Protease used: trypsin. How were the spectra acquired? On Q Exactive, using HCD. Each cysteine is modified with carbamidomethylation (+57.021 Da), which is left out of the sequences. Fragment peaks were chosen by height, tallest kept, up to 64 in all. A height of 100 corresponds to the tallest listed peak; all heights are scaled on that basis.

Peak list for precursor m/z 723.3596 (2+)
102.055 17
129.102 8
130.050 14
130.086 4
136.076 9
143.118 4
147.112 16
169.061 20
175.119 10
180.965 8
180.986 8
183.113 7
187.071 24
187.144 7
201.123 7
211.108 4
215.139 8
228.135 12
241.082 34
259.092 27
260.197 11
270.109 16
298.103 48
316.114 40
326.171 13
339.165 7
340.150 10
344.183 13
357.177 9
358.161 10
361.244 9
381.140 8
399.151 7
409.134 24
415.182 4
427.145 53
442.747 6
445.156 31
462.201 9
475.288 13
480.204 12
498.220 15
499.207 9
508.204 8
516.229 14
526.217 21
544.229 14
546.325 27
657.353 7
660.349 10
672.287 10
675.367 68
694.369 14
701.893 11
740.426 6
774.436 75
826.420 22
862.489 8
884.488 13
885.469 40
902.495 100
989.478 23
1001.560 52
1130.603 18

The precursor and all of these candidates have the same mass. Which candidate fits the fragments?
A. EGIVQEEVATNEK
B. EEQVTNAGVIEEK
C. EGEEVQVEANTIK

C
b and y ions with a match: 2 for A, 2 for B and 15 for C.

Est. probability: 99%
Peak assignments:
102.055 a1
129.102 y1-18
130.086 y1-17
147.112 y1
169.061 b2-18
187.071 b2
187.144 TI-28 internal
215.139 TI internal
228.135 VQ internal
241.082 EE-18 internal
259.092 EE internal
260.197 y2
298.103 b3-18
316.114 b3
339.165 EVQ-18 internal
340.150 EEV-18 internal
357.177 EVQ internal
358.161 EEV internal
361.244 y3
415.182 GEEV internal
427.145 b4-18
442.747 y8-18(2+)
445.156 b4
475.288 y4
516.229 a5
526.217 b5-18
544.229 b5
546.325 y5
657.353 y6-18
672.287 b6
675.367 y6
774.436 y7
884.488 y8-18
885.469 y8-17
902.495 y8
1001.560 y9
1130.603 y10